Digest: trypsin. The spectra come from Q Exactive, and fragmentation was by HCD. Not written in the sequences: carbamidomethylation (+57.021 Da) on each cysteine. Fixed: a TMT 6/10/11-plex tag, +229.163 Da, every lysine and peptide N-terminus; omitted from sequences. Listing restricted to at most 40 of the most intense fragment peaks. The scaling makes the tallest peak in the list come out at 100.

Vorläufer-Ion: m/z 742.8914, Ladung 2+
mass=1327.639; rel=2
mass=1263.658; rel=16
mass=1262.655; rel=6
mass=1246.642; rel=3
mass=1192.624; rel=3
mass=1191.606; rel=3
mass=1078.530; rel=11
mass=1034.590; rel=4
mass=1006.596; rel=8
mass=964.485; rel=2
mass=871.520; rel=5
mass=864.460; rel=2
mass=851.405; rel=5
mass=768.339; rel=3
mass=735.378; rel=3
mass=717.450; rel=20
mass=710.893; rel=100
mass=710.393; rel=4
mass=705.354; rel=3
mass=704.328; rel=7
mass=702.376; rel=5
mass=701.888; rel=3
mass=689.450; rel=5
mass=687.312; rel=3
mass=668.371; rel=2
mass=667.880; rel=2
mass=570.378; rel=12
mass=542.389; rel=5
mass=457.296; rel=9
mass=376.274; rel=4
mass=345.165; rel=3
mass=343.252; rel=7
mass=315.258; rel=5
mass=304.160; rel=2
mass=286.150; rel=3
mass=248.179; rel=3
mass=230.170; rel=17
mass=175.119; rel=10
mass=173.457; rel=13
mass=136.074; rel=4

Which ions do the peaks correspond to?
710.893 parent-CH4SO^2
717.450 b4
230.170 intact tag
570.378 b3
1078.530 y9-CH4SO
175.119 y1
457.296 b2
1006.596 a7
343.252 b1
315.258 a1
851.405 y7-CH4SO
542.389 a3
689.450 a4
871.520 b6
136.074 imm. Y
1034.590 b7
768.339 y6
286.150 y2-H2O
964.485 y8-CH4SO
304.160 y2

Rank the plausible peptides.
LNLFPGYM(ox)ER
Estimated confidence: near certain

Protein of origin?
F19P19.12 protein (F19P19.12, P93818), residues 358 to 367 (not unique: other genes encoding it, 3).

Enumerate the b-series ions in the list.
b1, b2, b3, b4, b6 and b7.

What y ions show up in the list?
y1, y2 and y6.